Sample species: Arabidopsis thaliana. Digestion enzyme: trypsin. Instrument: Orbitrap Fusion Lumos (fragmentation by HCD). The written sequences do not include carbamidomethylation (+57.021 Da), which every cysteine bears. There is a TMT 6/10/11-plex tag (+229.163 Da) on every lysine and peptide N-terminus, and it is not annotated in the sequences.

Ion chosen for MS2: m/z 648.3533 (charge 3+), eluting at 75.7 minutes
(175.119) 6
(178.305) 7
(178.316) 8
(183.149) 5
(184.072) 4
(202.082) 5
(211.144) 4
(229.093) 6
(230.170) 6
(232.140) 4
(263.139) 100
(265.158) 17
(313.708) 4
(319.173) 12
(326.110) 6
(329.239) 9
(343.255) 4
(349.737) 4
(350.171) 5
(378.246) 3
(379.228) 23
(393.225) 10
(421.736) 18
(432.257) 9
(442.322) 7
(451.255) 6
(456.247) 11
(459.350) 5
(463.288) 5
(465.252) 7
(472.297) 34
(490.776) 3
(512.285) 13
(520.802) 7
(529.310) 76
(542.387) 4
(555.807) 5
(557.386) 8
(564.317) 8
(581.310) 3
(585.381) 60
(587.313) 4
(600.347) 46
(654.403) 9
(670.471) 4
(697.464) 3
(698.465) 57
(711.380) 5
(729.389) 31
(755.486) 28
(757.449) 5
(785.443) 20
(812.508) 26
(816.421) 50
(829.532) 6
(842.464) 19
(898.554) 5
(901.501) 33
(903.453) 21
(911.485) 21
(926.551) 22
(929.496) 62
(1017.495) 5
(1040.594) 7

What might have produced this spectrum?
LEILGGNNSSEAPLSGR
Assignment confidence: 0.99
Runners-up: none

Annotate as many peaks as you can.
y5 (529.31) | b3 (585.38) | b4 (698.47) | y8 (816.42) | y6 (600.35) | b2 (472.30) | y7 (729.39) | b5 (755.49) | b6 (812.51) | b7 (926.55) | y9 (903.45) | y5^2 (265.16) | y5-17 (512.29) | y3 (319.17) | y4 (432.26) | a3 (557.39) | b8 (1040.59) | tag ion (230.17) | internal-NN (229.09) | y1 (175.12) | y7-18 (711.38) | y10 (1017.50) | internal-PL-28 (183.15) | a7 (898.55) | internal-NS (202.08) | y2 (232.14) | b1 (343.26) | internal-PL (211.14) | a4 (670.47) | internal-NS-18 (184.07)

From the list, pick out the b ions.
b1, b2, b3, b4, b5, b6, b7 and b8.

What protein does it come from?
THO complex subunit 4D (ALY4, Q6NQ72), residues 165 to 181; it is shared, with other genes numbering 2.

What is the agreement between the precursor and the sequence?
Referenced to the computed m/z of 648.3514, the error is +3.0 ppm.

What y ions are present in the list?
y1, y2, y3, y4, y5, y6, y7, y8, y9 and y10.